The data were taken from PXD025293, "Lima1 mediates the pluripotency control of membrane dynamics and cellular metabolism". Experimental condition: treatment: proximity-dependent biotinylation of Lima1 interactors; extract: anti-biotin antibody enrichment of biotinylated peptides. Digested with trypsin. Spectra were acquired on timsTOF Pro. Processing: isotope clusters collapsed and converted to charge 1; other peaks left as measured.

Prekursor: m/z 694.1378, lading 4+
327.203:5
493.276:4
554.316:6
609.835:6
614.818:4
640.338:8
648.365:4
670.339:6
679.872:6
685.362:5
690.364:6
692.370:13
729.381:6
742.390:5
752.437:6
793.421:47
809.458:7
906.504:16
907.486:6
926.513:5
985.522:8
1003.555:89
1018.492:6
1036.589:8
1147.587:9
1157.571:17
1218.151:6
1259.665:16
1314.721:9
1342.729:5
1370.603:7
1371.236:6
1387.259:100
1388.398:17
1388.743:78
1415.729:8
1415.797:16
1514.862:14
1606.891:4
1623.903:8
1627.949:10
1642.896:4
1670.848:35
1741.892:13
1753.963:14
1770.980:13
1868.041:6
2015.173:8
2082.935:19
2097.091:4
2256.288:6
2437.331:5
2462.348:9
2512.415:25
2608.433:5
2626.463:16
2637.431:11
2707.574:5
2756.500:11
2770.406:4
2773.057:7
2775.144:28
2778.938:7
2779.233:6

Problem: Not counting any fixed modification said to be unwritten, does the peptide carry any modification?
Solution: No, nothing to report.

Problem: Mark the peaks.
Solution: {"int(VIN)": 327.203, "y8-H2O++": 493.276, "b13++": 679.872, "y5": 692.370, "y20+++": 752.437, "y6": 793.421, "y7": 906.504, "y8": 1003.555, "b10": 1018.492, "b12": 1259.665, "precursor++": 1387.259, "y12": 1415.797, "y13": 1514.862, "y14": 1627.949, "b16": 1642.896, "b17-NH3": 1753.963, "b17": 1770.980, "b18": 1868.041, "y23": 2512.415, "y24-H2O": 2608.433, "y24": 2626.463}

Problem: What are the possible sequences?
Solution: FNGTVKAENGKLVINGKPITIFQER, 0.99

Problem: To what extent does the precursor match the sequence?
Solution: Theoretical m/z 694.1394; mass error -2.4 ppm.

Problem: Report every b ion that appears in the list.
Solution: b10, b12, b13, b16, b17 and b18.